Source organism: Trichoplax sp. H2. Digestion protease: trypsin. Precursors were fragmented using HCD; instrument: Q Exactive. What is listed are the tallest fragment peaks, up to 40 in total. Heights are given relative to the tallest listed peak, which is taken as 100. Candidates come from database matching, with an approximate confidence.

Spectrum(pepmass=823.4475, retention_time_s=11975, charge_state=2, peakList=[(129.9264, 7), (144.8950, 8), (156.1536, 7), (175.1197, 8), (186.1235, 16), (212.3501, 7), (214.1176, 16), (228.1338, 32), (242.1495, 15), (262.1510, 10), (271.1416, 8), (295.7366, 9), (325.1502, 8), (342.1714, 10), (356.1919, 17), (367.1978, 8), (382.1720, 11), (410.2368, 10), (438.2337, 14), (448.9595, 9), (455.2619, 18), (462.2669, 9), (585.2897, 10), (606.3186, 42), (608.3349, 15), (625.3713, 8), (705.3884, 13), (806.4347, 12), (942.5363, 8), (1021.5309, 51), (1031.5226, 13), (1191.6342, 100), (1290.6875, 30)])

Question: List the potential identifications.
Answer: GALNVGITNTVGSSISR - 0.99

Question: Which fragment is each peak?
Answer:
y1 175.1197
NV-CO internal 186.1235
NV internal 214.1176
LN internal 228.1338
b3 242.1495
y2 262.1510
NVG internal 271.1416
b4 356.1919
b5-NH3 438.2337
b5 455.2619
y4 462.2669
y6 606.3186
b7-NH3 608.3349
b7 625.3713
y7 705.3884
y8 806.4347
y10 1021.5309
y12 1191.6342
y13 1290.6875

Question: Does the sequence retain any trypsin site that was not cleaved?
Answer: There are none.

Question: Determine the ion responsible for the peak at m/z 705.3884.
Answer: The peak at m/z 705.3884 comes from y7, that is, the last 7 residues (VGSSISR), charge 1+.

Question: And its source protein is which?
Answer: glutamine--fructose-6-phosphate transaminase (isomerizing) (TRIADDRAFT_49689, B3RLP7, Trichoplax adhaerens), residues 435 to 451.